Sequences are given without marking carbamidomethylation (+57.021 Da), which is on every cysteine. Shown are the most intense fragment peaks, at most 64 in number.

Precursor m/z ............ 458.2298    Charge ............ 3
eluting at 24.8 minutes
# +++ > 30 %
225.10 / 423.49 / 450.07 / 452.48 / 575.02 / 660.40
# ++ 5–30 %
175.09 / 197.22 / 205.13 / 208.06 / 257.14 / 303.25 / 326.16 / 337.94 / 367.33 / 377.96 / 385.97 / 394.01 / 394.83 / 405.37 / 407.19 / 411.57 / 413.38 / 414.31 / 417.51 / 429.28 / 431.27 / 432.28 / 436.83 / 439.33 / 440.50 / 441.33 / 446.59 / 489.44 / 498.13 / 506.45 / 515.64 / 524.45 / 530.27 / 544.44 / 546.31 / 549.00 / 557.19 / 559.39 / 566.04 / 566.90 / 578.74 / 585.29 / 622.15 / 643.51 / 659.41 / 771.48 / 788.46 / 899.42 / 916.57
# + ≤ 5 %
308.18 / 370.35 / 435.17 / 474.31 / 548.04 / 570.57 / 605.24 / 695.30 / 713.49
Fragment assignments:
- 175.09: y1
- 303.25: y2
- 431.27: y3
- 559.39: y4
- 660.40: y5
- 788.46: y6
- 916.57: y7
- 524.45: y8²⁺
- 575.02: y9²⁺
- 225.10: b2
- 326.16: b3
- 585.29: b5
- 771.48: y6-NH3
- 385.97: y6-H2O²⁺
- 566.04: y9-H2O²⁺
- 308.18: b3-H2O
- 695.30: b6-H2O
- 197.22: a2
- 429.28: y10³⁺ or a4
- 452.48: precursor-H2O³⁺
- 432.28: y3 iso1
Likeliest peptide: SHTMQQTKQQR
Confidence in the match: high, 99%
Modified residues: none
Chemical formula: C54H93N21O19S
Backbone bonds with an ion: 9 of 10
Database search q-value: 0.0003
Organism: Pogona vitticeps
Observed mass: 1371.668 Da
Order taken from the database: S1-H2

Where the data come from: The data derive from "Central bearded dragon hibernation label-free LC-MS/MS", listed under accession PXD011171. Species: Pogona vitticeps. Cleavage enzyme: trypsin. Acquisition instrument: Orbitrap Fusion Lumos. MS2 resolution: low (0.5 m/z tolerance).